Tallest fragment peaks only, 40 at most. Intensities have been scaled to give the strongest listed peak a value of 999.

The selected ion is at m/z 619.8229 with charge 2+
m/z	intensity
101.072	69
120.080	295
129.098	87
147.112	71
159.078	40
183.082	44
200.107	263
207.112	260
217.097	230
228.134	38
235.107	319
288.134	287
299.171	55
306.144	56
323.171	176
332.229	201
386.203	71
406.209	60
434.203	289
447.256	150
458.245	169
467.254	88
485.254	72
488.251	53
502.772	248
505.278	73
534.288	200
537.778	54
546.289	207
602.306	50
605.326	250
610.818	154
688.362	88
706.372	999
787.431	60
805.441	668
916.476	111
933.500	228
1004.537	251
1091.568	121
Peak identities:
y7+ 706.37
y8+ 805.44
b2+ 235.11
imm. F 120.08
b4+ 434.20
b3-H2O+ 288.13
a2+ 207.11
y10+ 1004.54
y6+ 605.33
y10++ 502.77
b2-H2O+ 217.10
y9+ 933.50
y11++ 546.29
y3+ 332.23
y5+ 534.29
y9-H2O++ 458.25
p-H2O++ 610.82
y4+ 447.26
y11+ 1091.57
y9-NH3+ 916.48
y9++ 467.25
y7-H2O+ 688.36
y1+ 147.11
internal SAQV 386.20
imm. Q 101.07
a4+ 406.21
y8-H2O+ 787.43
b3+ 306.14
internal AQV 299.17
y11-NH3++ 537.78
internal QV 228.13
Possible sequences: {"FSAQVTASN(+0.98)GKK": 0.99}
PTMs: deamidation on N9
Elemental formula: C53H87N15O19
Error: +0.8 ppm
Backbone bonds with an ion: 10 of 11
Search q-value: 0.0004
Source protein: Cystatin domain-containing protein (HPBE_LOCUS12496, A0A183FVV0)
Location: 31-42
Measured neutral mass: 1237.631 Da

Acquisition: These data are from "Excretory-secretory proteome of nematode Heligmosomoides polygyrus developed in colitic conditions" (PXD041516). Species: Heligmosomoides polygyrus bakeri. The sample: material: excretory-secretory products; time: L4 stage (6 days post infection). The protease used was trypsin. Data acquired on LTQ Orbitrap Elite.